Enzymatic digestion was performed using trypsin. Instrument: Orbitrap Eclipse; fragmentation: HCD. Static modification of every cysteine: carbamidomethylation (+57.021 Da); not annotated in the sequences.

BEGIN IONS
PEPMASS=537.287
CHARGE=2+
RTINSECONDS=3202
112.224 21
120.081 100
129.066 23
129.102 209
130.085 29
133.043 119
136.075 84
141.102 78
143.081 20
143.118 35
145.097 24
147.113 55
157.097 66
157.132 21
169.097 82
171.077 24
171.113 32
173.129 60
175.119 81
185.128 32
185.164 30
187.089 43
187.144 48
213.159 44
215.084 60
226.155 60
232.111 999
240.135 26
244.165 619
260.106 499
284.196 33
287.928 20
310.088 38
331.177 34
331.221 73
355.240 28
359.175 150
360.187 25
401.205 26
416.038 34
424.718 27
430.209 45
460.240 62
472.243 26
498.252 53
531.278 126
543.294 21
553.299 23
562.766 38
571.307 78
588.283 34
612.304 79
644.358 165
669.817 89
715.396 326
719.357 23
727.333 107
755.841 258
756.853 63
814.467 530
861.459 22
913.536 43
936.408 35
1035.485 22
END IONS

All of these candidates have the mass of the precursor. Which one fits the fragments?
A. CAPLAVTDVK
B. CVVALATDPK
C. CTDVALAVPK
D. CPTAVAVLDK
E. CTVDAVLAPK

CVVALATDPK, candidate B.

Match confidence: high
Peak identities:
* 147.11 = y1
* 244.17 = y2
* 460.24 = y4
* 531.28 = y5
* 644.36 = y6
* 715.40 = y7
* 814.47 = y8
* 913.54 = y9
* 260.11 = b2
* 359.18 = b3
* 430.21 = b4
* 543.29 = b5
* 129.10 = y1-18
* 130.09 = y1-17
* 226.16 = y2-18
* 133.04 = a1
* 232.11 = a2
* 331.18 = a3
* 143.12 = internal VA-28
* 157.13 = internal AL-28
* 171.11 = internal VA
* 185.13 = internal AL
* 284.20 = internal VAL
* 401.21 = internal LATD